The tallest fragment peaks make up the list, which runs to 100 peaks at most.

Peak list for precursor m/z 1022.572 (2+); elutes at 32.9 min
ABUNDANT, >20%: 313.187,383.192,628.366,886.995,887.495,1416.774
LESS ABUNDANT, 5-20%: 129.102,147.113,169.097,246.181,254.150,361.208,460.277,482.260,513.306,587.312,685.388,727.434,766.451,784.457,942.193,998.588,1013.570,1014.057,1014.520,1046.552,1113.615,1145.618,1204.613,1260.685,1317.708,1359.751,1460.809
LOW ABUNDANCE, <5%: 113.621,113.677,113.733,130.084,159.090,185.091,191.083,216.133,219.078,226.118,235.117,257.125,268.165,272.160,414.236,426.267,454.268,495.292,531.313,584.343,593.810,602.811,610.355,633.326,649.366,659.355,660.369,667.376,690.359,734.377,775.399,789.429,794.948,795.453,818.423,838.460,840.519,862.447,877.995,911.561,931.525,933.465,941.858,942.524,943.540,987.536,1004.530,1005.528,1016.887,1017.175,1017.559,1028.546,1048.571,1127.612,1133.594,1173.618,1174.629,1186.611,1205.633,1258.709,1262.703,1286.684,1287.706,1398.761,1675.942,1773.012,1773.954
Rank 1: ASLPSKTVFDSALVPAVDVK
Reliability: high
Mods: none
Monoisotopic mass: 2043.1252 Da
Bond coverage: 18 of 19
Protein: Sulfatase (Amuc_0451, B2UNH7)
Protein positions: 540-559
Taxon: Akkermansia muciniphila
Measured neutral mass: 2043.129 Da
Order taken from the database: A1-S2
Assigned peaks:
129.10 y(1)-H2O
130.08 y(1)-NH3
147.11 y(1)
169.10 internal-PA
185.09 internal-PS
216.13 internal-SK
246.18 y(2)
254.15 b(3)-H2O
268.17 internal-VPA
272.16 b(3)
313.19 internal-PSK
361.21 y(3)
383.19 internal-PAVD
414.24 internal-PSKT
460.28 y(4)
482.26 internal-PAVDV
513.31 y(5)-H2O
531.31 y(5)
584.34 b(6)
593.81 b(12)-H2O++
602.81 b(12)++
610.36 y(6)-H2O
628.37 y(6)
659.36 b(13)++
660.37 internal-PSKTVF
667.38 b(7)-H2O
685.39 b(7)
727.43 y(7)
766.45 b(8)-H2O
784.46 b(8)
794.95 y(15)++
795.45 y(15)++ M+1
838.46 y(16)++
840.52 y(8)
878.00 y(17)-H2O++
887.00 y(17)++
887.50 y(17)++ M+1
911.56 y(9)
931.53 b(9)
943.54 y(18)++
998.59 y(10)
1013.57 prec-H2O++
1014.06 prec-NH3++
1028.55 b(10)-H2O
1046.55 b(10)
1113.62 y(11)
1133.59 b(11)
1186.61 b(12)-H2O
1204.61 b(12)
1260.69 y(12)
1317.71 b(13)
1359.75 y(13)
1398.76 b(14)-H2O
1416.77 b(14)
1460.81 y(14)
1675.94 y(16)

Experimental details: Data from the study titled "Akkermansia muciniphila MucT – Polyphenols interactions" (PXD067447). Source organism: Akkermansia muciniphila ATCC BAA-835. Experimental condition: strain: MucT (ATCC BAA-835); material: cells; medium: basal medium; treatment: vehicle control; time: 21 h. Peptides were generated by digestion with trypsin. Data were collected with HCD fragmentation on Orbitrap Exploris 480.